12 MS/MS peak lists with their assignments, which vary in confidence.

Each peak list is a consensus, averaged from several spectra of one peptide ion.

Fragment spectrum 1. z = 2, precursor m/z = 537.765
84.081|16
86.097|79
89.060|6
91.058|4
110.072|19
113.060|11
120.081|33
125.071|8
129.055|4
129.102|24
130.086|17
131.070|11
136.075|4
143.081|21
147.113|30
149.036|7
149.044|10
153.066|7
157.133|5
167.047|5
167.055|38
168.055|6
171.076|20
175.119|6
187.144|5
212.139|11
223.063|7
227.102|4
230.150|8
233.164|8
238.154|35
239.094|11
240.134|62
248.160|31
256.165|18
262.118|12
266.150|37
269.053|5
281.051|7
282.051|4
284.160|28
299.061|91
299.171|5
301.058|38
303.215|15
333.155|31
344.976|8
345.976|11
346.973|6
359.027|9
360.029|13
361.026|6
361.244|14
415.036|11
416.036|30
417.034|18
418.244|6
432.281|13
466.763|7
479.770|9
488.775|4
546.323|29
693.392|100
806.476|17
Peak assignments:
y1 147.113
y2 248.160
y3 361.244
y4 432.281
y5 546.323
y6 693.392
y7 806.476
b2 269.053
y1-H2O 129.102
y1-NH3 130.086
y2-H2O 230.150
b2-H3PO4 171.076
b3-H3PO4 284.160
prec-H3PO4²⁺ 488.775
internal-NAL 299.171
internal-FNA 333.155
imm K-NH3 84.081
imm L/I 86.097
imm F 120.081
Possible identities:
#1 S(ph)TLFNALTK [60%]
#2 ST(ph)LFNALTK [35%]
The fragments leave the site open.

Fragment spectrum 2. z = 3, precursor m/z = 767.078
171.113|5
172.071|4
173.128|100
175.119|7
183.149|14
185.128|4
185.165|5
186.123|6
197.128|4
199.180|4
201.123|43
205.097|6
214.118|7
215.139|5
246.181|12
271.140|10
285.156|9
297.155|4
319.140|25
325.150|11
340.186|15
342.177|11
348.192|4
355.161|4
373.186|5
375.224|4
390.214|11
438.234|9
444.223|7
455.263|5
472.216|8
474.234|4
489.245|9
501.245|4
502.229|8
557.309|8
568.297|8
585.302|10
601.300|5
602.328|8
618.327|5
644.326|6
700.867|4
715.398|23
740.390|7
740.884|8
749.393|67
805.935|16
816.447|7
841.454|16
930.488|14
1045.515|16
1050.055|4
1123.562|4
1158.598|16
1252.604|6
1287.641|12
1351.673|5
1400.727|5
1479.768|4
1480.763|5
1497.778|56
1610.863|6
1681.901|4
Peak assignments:
y2 246.181
y3 375.224
y6 715.398
y7 816.447
y8 930.488
y9 1045.515
y10 1158.598
y11 1287.641
y11²⁺ 644.326
y12 1400.727
y12²⁺ 700.867
y13 1497.778
y13²⁺ 749.393
y14 1610.863
y14²⁺ 805.935
y15²⁺ 841.454
y19²⁺ 1050.055
b2 201.123
b3 348.192
b6 618.327
y13-H2O 1479.768
y13-NH3 1480.763
y13-H2O²⁺ 740.390
y13-NH3²⁺ 740.884
b5-H2O 501.245
b5-NH3 502.229
b6-NH3 601.300
a2 173.128
internal-VA 171.113
internal-GN 172.071
internal-AL 185.128
internal-NV-CO 186.123
internal-FG 205.097
internal-NV 214.118
internal-GNV 271.140
internal-NVA 285.156
internal-FGN 319.140
internal-PLE 340.186
internal-GNVA 342.177
internal-PLELD 568.297
Possible identities:
#1 TVFGNVALPLELDNTPKDEVK [99%]
Monoisotopic mass: 2298.2107 Da

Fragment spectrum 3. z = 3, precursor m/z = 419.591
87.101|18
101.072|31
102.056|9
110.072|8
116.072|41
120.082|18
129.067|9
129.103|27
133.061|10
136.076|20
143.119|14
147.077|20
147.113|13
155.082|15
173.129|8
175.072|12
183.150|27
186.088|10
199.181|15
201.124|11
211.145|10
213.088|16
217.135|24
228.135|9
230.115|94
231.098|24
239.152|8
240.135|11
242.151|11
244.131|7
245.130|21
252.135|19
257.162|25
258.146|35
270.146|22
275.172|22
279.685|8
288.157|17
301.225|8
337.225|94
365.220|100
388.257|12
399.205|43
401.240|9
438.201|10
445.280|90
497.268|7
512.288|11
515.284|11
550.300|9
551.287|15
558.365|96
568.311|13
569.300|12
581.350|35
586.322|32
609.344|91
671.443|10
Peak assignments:
y1 147.113
y2 275.172
y3 388.257
y4 445.280
y5 558.365
y5²⁺ 279.685
y6 671.443
b2 175.072
b3 288.157
b4 401.240
b5 515.284
b6 586.322
y1-H2O 129.103
y2-H2O 257.162
y2-NH3 258.146
b3-H2O 270.146
b6-H2O 568.311
b6-NH3 569.300
a2 147.077
imm Q 101.072
Possible identities:
#1 SSLLNALLGLQK [99%]
Monoisotopic mass: 1255.7500 Da

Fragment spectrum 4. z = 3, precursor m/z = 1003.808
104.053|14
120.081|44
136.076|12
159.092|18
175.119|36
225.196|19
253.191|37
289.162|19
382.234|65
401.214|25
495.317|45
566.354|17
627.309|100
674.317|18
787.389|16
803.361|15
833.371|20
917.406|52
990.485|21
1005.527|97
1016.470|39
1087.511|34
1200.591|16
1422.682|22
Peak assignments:
y1 175.119
y3 289.162
y7 674.317
y8 803.361
y9 917.406
y10 1016.470
y11 1087.511
y12 1200.591
b8 833.371
y13-H2O²⁺ 627.309
imm M 104.053
imm F 120.081
imm W 159.092
Possible identities:
#1 TTTDPM(ox)AVVDWINMFALAVNEENAAGGR [85%]
Monoisotopic mass: 3008.4008 Da

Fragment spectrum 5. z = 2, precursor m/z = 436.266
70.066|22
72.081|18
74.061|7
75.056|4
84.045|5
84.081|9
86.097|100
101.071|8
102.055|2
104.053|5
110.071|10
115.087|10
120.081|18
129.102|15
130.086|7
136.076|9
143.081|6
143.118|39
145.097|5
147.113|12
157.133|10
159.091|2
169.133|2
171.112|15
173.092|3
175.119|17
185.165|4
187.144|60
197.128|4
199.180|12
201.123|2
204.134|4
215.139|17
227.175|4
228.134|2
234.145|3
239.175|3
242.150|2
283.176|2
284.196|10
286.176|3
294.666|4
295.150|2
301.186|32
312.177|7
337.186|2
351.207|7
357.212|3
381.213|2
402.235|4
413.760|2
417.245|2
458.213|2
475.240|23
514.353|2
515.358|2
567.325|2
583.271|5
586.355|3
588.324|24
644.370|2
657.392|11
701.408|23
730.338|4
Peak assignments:
y1 147.113
y2 204.134
y3 301.186
y4 402.235
y6 586.355
y7 657.392
b2 215.139
b3 286.176
b4 357.212
y1-H2O 129.102
y1-NH3 130.086
y3-H2O 283.176
b2-H2O 197.128
a1 74.061
a2 187.144
internal-AA-CO 115.087
internal-AA 143.081
imm P 70.066
imm K-NH3 84.081
imm L/I 86.097
Possible identities:
#1 TLAALTPGK [99%]
Monoisotopic mass: 870.5175 Da

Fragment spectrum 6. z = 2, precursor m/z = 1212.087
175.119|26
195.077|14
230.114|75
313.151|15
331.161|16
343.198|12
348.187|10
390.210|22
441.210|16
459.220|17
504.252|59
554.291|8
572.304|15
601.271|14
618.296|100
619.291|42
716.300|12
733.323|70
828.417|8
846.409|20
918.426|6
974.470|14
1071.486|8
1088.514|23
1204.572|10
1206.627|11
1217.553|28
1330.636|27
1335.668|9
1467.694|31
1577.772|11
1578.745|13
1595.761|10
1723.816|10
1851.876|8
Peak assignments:
y1 175.119
y3 390.210
y4 504.252
y5 618.296
y6 733.323
y7 846.409
y8 974.470
y9 1088.514
y10 1217.553
y11 1330.636
y12 1467.694
y13 1595.761
y14 1723.816
y15 1851.876
b2 230.114
b3 331.161
b4 459.220
b5 572.304
b7 828.417
b10 1206.627
b11 1335.668
b13 1577.772
y5-NH3 601.271
y6-NH3 716.300
y9-NH3 1071.486
b3-H2O 313.151
b4-H2O 441.210
b5-H2O 554.291
internal-TQL 343.198
y5+i 619.291
Possible identities:
#1 TQTQLQQQHLENQIN(deam)NNSQR [70%]
#2 TQTQLQQQHLENQINN(deam)NSQR [25%]
The fragments leave the site open.

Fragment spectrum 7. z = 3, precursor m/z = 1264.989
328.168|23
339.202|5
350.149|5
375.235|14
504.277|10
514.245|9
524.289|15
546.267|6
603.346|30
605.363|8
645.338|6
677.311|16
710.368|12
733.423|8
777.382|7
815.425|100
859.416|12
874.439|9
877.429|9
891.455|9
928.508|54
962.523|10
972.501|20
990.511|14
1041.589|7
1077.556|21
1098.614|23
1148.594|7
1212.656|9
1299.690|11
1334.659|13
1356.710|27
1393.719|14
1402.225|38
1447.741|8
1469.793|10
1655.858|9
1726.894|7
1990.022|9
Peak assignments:
y3 375.235
y4 504.277
y5 603.346
y7 815.425
y8 928.508
y9 1041.589
y10 1098.614
y11 1212.656
y12 1299.690
y13 1356.710
y14 1469.793
y16 1655.858
y17 1726.894
y28²⁺ 1402.225
b8 990.511
y28-NH3²⁺ 1393.719
b5-H2O 524.289
b6-H2O 710.368
b8-H2O 972.501
a8 962.523
internal-PMV 328.168
internal-PIQ 339.202
internal-WY 350.149
internal-PMVW 514.245
internal-WYVP 546.267
internal-PPLSPI 605.363
internal-PMVWY 677.311
Possible identities:
#1 TLPMVWYVPPLSPIQSAADAGELGSNGILPDVESLR [90%]
Monoisotopic mass: 3791.9444 Da

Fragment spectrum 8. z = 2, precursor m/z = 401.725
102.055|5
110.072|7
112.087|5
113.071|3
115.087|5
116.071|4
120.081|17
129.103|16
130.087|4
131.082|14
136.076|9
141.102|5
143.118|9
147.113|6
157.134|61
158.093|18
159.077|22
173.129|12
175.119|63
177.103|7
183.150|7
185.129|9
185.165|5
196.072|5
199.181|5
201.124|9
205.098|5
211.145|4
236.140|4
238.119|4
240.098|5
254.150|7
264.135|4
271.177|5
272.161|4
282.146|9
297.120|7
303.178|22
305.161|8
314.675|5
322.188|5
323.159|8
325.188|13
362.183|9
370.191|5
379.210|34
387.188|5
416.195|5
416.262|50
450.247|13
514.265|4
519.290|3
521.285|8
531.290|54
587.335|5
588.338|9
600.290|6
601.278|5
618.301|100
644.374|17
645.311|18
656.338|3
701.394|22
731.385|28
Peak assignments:
y1 175.119
y3 303.178
y4 416.262
y5 531.290
y6 644.374
y7 701.394
b2 159.077
b3 272.161
b4 387.188
y1-NH3 158.093
y5-NH3 514.265
b3-H2O 254.150
a2 131.082
imm R-NH3 112.087
Possible identities:
#1 TGLDIGAR [99%]
Monoisotopic mass: 801.4345 Da

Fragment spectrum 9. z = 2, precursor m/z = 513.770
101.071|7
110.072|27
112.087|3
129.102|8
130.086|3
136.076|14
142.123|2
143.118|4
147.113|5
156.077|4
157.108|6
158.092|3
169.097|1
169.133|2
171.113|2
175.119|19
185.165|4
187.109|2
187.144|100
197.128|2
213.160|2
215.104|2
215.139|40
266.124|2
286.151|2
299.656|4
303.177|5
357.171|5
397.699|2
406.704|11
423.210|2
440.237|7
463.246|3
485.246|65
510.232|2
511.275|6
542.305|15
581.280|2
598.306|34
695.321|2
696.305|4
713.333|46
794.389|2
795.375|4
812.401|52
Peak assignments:
y1 175.119
y2 303.177
y3 440.237
y4 511.275
y5 598.306
y5²⁺ 299.656
y6 713.333
y6²⁺ 357.171
y7 812.401
y7²⁺ 406.704
y8²⁺ 463.246
b2 215.139
y1-H2O 157.108
y1-NH3 158.092
y2-NH3 286.151
y3-NH3 423.210
y5-NH3 581.280
y6-H2O 695.321
y6-NH3 696.305
y7-H2O 794.389
y7-NH3 795.375
y7-H2O²⁺ 397.699
b2-H2O 197.128
a2 187.144
internal-LV-CO 185.165
internal-VD-CO 187.109
internal-LV 213.160
internal-VD 215.104
internal-HQ 266.124
imm Q 101.071
imm H 110.072
imm R-NH3 112.087
Possible identities:
#1 TLVDSAHQR [99%]
Monoisotopic mass: 1025.5254 Da

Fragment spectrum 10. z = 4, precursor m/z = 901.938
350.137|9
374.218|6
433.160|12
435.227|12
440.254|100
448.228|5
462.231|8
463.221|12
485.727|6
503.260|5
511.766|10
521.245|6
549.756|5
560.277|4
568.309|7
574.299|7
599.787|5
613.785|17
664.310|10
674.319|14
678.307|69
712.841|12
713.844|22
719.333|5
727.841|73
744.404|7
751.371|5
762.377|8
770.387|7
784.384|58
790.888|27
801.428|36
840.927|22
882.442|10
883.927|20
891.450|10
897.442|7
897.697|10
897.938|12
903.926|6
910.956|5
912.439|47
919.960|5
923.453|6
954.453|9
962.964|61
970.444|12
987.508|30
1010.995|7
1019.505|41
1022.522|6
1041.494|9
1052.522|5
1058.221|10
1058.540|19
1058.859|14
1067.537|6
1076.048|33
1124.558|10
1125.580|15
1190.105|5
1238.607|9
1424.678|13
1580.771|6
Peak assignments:
y3 374.218
y4 503.260
y5 574.299
y7 744.404
y8 801.428
y9 987.508
y10 1124.558
y11 1238.607
y13 1424.678
y13²⁺ 712.841
y14²⁺ 762.377
y15 1580.771
y15²⁺ 790.888
y16²⁺ 883.927
y17²⁺ 912.439
y18²⁺ 962.964
y19²⁺ 1019.505
y20²⁺ 1076.048
y21²⁺ 1125.580
y22²⁺ 1190.105
b4 433.160
b8 970.444
b8²⁺ 485.727
b9²⁺ 521.245
b10²⁺ 549.756
b11²⁺ 613.785
b12²⁺ 678.307
b13²⁺ 727.841
b14²⁺ 784.384
b15²⁺ 840.927
b16²⁺ 891.450
b17²⁺ 919.960
b26³⁺ 954.453
y17-NH3²⁺ 903.926
y19-NH3²⁺ 1010.995
y20-NH3²⁺ 1067.537
b13-NH3²⁺ 719.333
b16-H2O²⁺ 882.442
b17-H2O²⁺ 910.956
prec-H2O⁴⁺ 897.442
prec-H2O⁴⁺+i 897.697
prec-H2O⁴⁺+2i 897.938
Possible identities:
#1 TSEDPRFHAGQEVLLTGWGVGENHWGGLAEQAR [99%]
Monoisotopic mass: 3603.7243 Da

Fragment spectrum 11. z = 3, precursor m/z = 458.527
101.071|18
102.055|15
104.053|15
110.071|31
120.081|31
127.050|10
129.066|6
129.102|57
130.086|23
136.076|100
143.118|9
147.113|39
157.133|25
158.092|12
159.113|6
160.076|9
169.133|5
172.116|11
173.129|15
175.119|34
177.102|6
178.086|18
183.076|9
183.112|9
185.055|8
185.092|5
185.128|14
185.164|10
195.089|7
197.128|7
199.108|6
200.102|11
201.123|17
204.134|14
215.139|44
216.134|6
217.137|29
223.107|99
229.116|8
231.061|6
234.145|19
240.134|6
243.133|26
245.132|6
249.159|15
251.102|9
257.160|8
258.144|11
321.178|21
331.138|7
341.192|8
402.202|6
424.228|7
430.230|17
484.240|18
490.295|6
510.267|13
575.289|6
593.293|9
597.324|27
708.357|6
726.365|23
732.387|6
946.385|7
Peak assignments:
y1 147.113
y3 341.192
b2 251.102
y1-H2O 129.102
y1-NH3 130.086
y4-CH4SO 424.228
y8-CH4SO 946.385
a2 223.107
imm E 102.055
imm M 104.053
imm H 110.071
imm Y 136.076
Possible identities:
#1 SYIDDEYM(ox)GHK [90%]
Monoisotopic mass: 1372.5605 Da

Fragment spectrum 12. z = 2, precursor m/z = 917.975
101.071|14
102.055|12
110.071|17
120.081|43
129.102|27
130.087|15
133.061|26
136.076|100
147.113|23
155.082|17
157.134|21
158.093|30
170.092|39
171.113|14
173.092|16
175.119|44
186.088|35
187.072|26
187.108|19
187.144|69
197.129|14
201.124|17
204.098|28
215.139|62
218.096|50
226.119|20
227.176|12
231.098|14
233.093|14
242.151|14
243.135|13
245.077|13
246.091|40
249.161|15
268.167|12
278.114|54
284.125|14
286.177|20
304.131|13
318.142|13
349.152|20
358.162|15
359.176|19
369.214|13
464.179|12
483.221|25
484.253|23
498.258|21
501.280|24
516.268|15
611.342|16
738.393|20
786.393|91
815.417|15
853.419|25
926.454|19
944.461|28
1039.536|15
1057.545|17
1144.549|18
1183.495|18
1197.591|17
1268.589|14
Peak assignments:
y1 133.061
y2 204.098
y3 318.142
b2 215.139
b3 286.177
b5 516.268
b8 815.417
b9 944.461
b10 1057.545
y2-H2O 186.088
y2-NH3 187.072
y4-NH3 464.179
b2-H2O 197.129
b3-H2O 268.167
b4-H2O 369.214
b5-H2O 498.258
b6-H2O 611.342
b9-H2O 926.454
b10-H2O 1039.536
a2 187.144
internal-YNA 349.152
internal-DEL 358.162
imm E 102.055
imm Y 136.076
Possible identities:
#1 TLATELADELLAIYNAN [99%]
Monoisotopic mass: 1833.9360 Da

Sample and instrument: Taxon: Escherichia coli. Spectra were acquired by HCD fragmentation.